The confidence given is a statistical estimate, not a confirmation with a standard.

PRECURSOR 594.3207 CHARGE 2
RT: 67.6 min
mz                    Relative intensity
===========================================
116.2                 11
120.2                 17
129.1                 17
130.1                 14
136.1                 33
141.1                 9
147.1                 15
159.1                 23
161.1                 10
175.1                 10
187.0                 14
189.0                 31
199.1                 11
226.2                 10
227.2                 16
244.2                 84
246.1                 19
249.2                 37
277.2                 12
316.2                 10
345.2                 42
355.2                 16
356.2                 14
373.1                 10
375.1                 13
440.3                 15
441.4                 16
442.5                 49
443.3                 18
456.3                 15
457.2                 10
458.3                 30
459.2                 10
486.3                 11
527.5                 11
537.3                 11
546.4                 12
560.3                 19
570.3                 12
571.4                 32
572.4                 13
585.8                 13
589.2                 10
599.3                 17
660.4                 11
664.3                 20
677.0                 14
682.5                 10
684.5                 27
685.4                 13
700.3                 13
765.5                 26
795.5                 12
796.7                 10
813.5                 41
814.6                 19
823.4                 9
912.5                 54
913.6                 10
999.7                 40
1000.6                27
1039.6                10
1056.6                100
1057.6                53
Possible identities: {"MGGEELILTPK": 0.99}
Mods: none; Chemical formula: C52H90N12O17S; Monoisotopic mass: 1186.6268 Da; Precursor mass error: +0.1 ppm; Intensity explained: 54%; Observed mass: 1186.627 Da; Peptide ends: one end was not made by the enzyme; Residues whose order the peaks leave open: none
Matched peaks:
y10	1056.6
y2	244.2
y10 isotope	1057.6
y3	345.2
y7	813.5
y9	999.7
y5	571.4
b2	189.0
y4	458.3
y6	684.5
y9 isotope	1000.6
b3	246.1
y7 isotope	814.6
y1-H2O	129.1
b6-H2O	599.3
y2-NH3	227.2
y4-H2O	440.3
y1	147.1
y5 isotope	572.4
b4	375.1
y6 isotope	685.4
y7-H2O	795.5
b5-H2O	486.3
y2-H2O	226.2
y4 isotope	459.2
a6	589.2
a2	161.1

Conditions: For digestion, trypsin was used. Instrument = Orbitrap Fusion; fragmentation = HCD. The fragment scans are low resolution (about ±0.5 m/z).